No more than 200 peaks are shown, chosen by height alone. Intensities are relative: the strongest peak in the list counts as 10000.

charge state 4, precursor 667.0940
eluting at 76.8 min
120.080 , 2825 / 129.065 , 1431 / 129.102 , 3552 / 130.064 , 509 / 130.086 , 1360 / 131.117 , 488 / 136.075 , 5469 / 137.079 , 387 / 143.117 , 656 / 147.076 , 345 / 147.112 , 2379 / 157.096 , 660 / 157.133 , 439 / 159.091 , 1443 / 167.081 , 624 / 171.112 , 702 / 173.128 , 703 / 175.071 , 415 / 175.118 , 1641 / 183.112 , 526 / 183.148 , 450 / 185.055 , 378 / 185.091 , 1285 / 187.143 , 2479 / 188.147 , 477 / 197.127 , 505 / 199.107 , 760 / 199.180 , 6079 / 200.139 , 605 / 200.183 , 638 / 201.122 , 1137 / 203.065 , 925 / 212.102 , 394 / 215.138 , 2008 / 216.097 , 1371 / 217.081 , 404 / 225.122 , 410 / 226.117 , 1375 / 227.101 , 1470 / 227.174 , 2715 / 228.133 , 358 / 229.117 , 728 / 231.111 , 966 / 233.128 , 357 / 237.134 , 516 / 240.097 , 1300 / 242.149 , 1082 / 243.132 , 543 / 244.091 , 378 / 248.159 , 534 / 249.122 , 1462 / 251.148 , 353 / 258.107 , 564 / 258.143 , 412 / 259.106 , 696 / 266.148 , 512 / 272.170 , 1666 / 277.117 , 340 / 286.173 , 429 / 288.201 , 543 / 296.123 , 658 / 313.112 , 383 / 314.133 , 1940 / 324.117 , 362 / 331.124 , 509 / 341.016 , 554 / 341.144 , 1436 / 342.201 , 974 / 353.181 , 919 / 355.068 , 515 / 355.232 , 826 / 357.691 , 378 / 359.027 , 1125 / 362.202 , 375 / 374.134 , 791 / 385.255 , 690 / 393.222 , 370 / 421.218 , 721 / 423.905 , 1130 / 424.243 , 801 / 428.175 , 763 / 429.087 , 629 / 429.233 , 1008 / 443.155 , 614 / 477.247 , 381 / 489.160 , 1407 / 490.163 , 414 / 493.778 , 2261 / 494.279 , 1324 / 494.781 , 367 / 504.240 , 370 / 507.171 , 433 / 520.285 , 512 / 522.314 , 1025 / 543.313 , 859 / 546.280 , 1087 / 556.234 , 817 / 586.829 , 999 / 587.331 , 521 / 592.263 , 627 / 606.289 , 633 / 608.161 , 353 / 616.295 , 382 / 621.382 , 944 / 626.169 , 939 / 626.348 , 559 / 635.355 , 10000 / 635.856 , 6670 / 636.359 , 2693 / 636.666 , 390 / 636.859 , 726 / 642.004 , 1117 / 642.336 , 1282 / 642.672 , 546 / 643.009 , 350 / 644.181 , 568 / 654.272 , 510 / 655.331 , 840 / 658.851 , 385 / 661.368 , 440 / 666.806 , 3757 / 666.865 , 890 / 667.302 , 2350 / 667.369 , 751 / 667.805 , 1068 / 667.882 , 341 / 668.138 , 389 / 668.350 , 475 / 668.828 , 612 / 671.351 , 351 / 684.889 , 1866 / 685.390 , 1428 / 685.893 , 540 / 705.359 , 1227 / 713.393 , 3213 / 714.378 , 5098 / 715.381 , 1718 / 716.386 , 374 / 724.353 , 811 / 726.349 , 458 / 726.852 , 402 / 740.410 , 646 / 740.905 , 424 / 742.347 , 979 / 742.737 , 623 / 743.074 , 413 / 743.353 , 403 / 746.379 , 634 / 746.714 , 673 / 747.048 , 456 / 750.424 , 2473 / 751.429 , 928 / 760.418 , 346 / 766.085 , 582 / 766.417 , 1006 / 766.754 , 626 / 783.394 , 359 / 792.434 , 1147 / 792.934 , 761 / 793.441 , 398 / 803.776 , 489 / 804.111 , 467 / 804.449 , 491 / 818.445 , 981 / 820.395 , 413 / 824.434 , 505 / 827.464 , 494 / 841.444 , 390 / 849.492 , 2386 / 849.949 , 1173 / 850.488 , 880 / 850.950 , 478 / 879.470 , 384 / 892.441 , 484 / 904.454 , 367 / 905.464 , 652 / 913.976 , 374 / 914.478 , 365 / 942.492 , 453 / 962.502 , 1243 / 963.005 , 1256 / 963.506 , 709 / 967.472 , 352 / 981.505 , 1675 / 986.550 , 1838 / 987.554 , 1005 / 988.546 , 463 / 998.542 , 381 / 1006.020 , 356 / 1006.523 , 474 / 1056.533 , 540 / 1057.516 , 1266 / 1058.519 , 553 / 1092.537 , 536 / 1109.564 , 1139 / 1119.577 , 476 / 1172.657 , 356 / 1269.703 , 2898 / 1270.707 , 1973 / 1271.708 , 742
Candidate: LLDSPESPQDSQVPSVHVEVHLPR
Probability: 99%
Error: -1.4 ppm
Bonds covered: 20 of 23
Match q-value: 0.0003
Protein: Phosphorylase b kinase regulatory subunit alpha, skeletal muscle isoform (Phka1, P18826)
Location: 733-756
Organism: Mus musculus
Peptide ends: one end was not made by the enzyme
Order taken from the database: P5-E6, S11-Q12
Peak annotations: y(1) (175.118); a(2) (199.180); a(2) 13C (200.183); b(2) (227.174); y(2) (272.170); internal-SPE-H2O (296.123); internal-QDS-H2O (313.112); internal-SPE (314.133); internal-QDS (331.124); internal-PQD (341.144); b(3) (342.201); y(3) (385.255); internal-PSVH (421.218); y(11)^3+ (423.905); y(11)^3+ 13C (424.243); internal-SPQD (428.175); b(4) (429.233); y(8)^2+ (493.778); y(8)^2+ 13C (494.279); y(8)^2+ 13C2 (494.781); internal-PSVHV (520.285); y(4) (522.314); y(9)^2+ (543.313); internal-PQDSQ (556.234); y(10)^2+ (586.829); y(10)^2+ 13C (587.331); y(5) (621.382); y(11)-H2O^2+ (626.348); y(11)^2+ (635.355); y(11)^2+ 13C (635.856); y(11)^2+ 13C2 (636.359); y(11)^2+ 13C3 (636.859); y(17)^3+ (642.004); y(17)^3+ 13C (642.336); y(17)^3+ 13C2 (642.672); y(17)^3+ 13C3 (643.009); internal-PESPQD (654.272); b(6) (655.331); y(12)^2+ (684.889); y(12)^2+ 13C (685.390); y(12)^2+ 13C2 (685.893); b(7)-H2O (724.353); y(13)-NH3^2+ (740.410); y(13)-NH3^2+ 13C (740.905); y(20)^3+ (746.379); y(20)^3+ 13C (746.714); y(20)^3+ 13C2 (747.048); y(6) (750.424); y(6) 13C (751.429); y(14)^2+ (792.434); y(14)^2+ 13C (792.934); y(14)^2+ 13C2 (793.441); y(7) (849.492); y(15)^2+ (849.949); y(16)-NH3^2+ (905.464); y(16)^2+ (913.976); y(16)^2+ 13C (914.478); y(17)^2+ (962.502); y(17)^2+ 13C (963.005); y(17)^2+ 13C2 (963.506); b(9) (967.472); y(8) (986.550); y(8) 13C (987.554); y(18)^2+ (1006.020); y(18)^2+ 13C (1006.523); y(10) (1172.657); y(11) (1269.703); y(11) 13C (1270.707); y(11) 13C2 (1271.708)

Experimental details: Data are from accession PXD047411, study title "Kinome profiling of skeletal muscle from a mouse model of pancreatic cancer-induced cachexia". The biological source of the sample is Mus musculus. Experimental condition: strain: C57BL/6J; material: quadriceps muscle; extract: multiplexed kinase inhibitor bead enrichment. Protease: trypsin. Spectra were recorded on Q Exactive HF using HCD fragmentation.